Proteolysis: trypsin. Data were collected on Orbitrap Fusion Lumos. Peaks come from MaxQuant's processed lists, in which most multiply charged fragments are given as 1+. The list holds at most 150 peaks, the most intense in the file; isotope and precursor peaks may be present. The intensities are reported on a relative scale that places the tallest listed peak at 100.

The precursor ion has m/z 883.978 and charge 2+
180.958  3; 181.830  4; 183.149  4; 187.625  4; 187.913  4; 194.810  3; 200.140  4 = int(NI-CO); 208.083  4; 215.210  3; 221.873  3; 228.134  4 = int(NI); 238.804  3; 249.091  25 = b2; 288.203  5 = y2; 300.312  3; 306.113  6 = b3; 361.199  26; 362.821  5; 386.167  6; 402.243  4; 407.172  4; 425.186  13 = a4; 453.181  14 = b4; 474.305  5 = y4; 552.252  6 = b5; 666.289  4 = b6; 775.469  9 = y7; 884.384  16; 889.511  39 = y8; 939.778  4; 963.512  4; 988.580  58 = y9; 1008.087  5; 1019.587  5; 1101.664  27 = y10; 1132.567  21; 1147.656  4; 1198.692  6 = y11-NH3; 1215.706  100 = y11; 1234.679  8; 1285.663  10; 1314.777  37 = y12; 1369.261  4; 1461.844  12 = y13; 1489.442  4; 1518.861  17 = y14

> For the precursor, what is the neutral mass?
1765.941 Da, which is the difference m/z − 1.00728 multiplied by 2.

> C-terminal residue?
Arginine [R].

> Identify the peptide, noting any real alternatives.
M(+15.99)TGFVNIVNSTLSVLR
Certainty: almost certain, 99%
Lower-ranked matches: -